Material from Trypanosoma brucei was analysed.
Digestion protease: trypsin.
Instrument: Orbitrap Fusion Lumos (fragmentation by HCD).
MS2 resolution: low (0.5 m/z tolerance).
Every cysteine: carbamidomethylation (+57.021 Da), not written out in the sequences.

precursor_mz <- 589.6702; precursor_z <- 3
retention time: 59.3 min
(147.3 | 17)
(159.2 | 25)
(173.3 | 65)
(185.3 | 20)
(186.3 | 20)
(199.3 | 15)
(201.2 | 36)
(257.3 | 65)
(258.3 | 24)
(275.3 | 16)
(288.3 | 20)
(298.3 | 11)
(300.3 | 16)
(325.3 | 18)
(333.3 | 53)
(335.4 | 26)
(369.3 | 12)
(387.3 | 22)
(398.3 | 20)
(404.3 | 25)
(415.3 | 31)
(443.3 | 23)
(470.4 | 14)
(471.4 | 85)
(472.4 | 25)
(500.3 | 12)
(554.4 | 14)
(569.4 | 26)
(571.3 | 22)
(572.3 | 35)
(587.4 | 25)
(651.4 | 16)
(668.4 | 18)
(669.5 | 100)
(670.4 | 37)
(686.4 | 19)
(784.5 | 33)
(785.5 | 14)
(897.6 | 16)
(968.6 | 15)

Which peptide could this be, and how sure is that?
TVVSEAVLALDPTPVQK (confident, 99%)

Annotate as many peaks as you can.
147.3: y1+; 173.3: a2+; 201.2: b2+; 257.3: y2-H2O+; 275.3: y2+; 300.3: b3+; 335.4: y6++; 369.3: b4-H2O+; 387.3: b4+; 471.4: y4+; 472.4: y4+ isotope; 554.4: y5-H2O+; 569.4: b6-H2O+; 572.3: y5+; 587.4: b6+; 651.4: y6-H2O+; 668.4: b7-H2O+; 669.5: y6+; 670.4: y6+ isotope; 686.4: b7+; 784.5: y7+; 785.5: y7+ isotope; 897.6: y8+; 968.6: y9+

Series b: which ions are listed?
b2, b3, b4, b6 and b7.

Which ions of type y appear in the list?
y1, y2, y4, y5, y6, y7, y8 and y9.

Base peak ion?
The ion observed at m/z 669.5 is y6+. It represents the last 6 residues (PTPVQK), charge 1+.